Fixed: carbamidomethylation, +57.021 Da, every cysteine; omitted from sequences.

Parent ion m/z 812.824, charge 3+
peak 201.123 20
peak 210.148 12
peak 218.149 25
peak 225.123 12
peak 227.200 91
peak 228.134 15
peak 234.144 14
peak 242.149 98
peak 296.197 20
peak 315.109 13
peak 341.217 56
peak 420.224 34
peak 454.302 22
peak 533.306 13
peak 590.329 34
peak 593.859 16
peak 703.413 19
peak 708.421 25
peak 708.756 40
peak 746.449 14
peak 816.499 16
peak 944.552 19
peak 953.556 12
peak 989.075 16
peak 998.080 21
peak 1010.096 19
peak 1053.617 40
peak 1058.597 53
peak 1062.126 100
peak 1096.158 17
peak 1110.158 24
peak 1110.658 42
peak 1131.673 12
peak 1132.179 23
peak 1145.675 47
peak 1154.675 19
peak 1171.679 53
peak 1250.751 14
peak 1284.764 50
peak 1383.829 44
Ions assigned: 218.149 is y2 +AK, 593.859 is y11²⁺, 1062.126 is y19²⁺, 708.421 is y19³⁺, 201.123 is b2 +LS, 1250.751 is b11, 1010.096 is b18²⁺, 1053.617 is b19²⁺ +S, 1110.158 is b20²⁺ +L, 1145.675 is b21²⁺ +A, 296.197 is b3-H2O, 708.756 is y19³⁺ isotope, 1110.658 is b20²⁺ isotope
Possible identities:
#1 LSIPITVRQLEAVIRISESLAK 90%
Modifications: none
Molecular formula: C109H194N30O32
Theoretical neutral mass: 2435.4475 Da
Explained intensity: 35%
Protein: DNA replication licensing factor Mcm5 (Mcm5, Q9VGW6)
Position in protein: 603-624
Species: Drosophila melanogaster
Neutral mass: 2435.450 Da
Residues whose order the peaks leave open: L1-S2, P4-E11, A12-E18

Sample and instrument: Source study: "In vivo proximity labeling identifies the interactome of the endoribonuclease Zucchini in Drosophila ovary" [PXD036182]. organism=Drosophila melanogaster. Recorded for this sample: material: ovary; extract: streptavidin-enriched biotinylated peptides. Peptides were generated by digestion with trypsin. Run on Orbitrap Eclipse, fragmented with HCD.